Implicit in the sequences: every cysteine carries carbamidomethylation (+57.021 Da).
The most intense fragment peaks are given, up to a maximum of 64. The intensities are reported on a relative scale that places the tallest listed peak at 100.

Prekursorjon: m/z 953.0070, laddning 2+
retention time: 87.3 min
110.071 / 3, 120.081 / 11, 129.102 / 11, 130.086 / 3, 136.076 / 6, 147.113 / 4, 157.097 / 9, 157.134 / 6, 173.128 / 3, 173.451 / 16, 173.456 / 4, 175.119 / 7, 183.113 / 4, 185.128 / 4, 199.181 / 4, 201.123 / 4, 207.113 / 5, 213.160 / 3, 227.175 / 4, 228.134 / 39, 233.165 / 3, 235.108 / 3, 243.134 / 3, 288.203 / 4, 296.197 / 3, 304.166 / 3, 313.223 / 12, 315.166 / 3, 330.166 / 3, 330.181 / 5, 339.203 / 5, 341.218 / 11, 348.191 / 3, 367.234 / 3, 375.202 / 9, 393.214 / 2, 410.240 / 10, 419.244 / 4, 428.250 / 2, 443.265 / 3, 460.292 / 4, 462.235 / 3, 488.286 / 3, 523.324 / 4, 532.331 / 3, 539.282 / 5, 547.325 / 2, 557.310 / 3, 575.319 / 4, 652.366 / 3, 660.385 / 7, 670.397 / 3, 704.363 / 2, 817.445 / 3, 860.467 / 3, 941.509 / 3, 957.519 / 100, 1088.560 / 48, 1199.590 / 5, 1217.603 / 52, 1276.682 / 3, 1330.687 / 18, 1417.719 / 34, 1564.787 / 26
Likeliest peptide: GVAIFSLEMPAEQLMLR, very strong
Formula: C85H141N21O24S2
Calculated monoisotopic mass: 1903.9900 Da
Precursor error: +5.0 ppm
Explained intensity: 81%
Cleavages seen: 14 of 16
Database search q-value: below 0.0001
Order not fixed by the main ion series: G1-V2, A11-E12
Fragment assignments:
- 957.519: y8
- 1217.603: y10
- 1088.560: y9
- 228.134: b3
- 1417.719: y12
- 1564.787: y13
- 1330.687: y11
- 313.223: a4
- 120.081: immonium F
- 341.218: b4
- 129.102: a2
- 157.097: b2
- 660.385: y5
- 175.119: y1
- 157.134: internal AI-CO
- 330.181: internal IFS-H2O
- 207.113: internal FS-CO
- 1199.590: y10-H2O
- 539.282: internal PAEQL
- 201.123: internal SL
- 460.292: a5
- 183.113: internal SL-H2O
- 185.128: internal AI
- 575.319: b6
- 419.244: y3
- 288.203: y2
- 243.134: internal LE
- 860.467: y7
- 817.445: b8
- 488.286: b5
- 173.128: internal SL-CO
- 670.397: b7-H2O
- 235.108: internal FS
- 348.191: internal IFS
- 557.310: b6-H2O
- 532.331: y4
- 330.166: internal SLE
- 547.325: a6

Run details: Species listed for the study: Sulfurospirillum multivorans and Sulfurospirillum cavolei NBRC 109482. The protein sample was treated with trypsin for digestion. Fragmentation was carried out by HCD, with Orbitrap Fusion as the instrument.